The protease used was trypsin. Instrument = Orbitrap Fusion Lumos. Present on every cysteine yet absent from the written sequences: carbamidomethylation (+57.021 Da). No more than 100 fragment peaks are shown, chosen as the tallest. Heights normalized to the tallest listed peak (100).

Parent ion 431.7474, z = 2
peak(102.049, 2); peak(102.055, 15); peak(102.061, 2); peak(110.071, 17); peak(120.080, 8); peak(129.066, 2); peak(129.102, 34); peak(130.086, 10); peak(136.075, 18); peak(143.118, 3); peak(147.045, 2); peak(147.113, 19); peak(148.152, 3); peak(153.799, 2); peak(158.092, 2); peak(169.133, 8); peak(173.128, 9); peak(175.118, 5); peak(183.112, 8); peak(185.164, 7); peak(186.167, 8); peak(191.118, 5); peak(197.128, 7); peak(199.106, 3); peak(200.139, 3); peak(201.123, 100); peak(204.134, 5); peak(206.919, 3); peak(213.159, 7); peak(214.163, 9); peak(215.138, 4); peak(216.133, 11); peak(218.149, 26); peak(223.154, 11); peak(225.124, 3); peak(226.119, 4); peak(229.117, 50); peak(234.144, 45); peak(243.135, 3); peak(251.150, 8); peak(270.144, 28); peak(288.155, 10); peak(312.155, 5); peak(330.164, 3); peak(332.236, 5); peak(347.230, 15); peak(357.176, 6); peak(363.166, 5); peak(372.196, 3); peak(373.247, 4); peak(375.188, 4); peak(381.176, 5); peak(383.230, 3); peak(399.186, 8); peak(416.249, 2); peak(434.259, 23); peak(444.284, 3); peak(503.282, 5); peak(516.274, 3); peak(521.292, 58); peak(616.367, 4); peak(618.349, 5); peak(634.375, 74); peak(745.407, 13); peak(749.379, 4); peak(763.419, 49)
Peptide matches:
* VEISSLSK - 99%
Modified residues: none | Precursor mass error: -0.6 ppm | Matched intensity: 70% | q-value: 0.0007 | Measured neutral mass: 861.480 Da | Stretches of unproven order: none
Ions assigned: 147.11 (y1), 234.14 (y2), 347.23 (y3), 434.26 (y4), 521.29 (y5), 634.38 (y6), 763.42 (y7), 229.12 (b2), 129.10 (y1-H2O), 130.09 (y1-NH3), 216.13 (y2-H2O), 416.25 (y4-H2O), 503.28 (y5-H2O), 616.37 (y6-H2O), 745.41 (y7-H2O), 201.12 (a2), 215.14 (internal EI-CO), 225.12 (internal EI-H2O), 243.14 (internal EI), 270.14 (internal ISS-H2O), 288.16 (internal ISS), 312.16 (internal EIS-H2O), 330.16 (internal EIS), 375.19 (internal SSLS), 102.06 (imm E)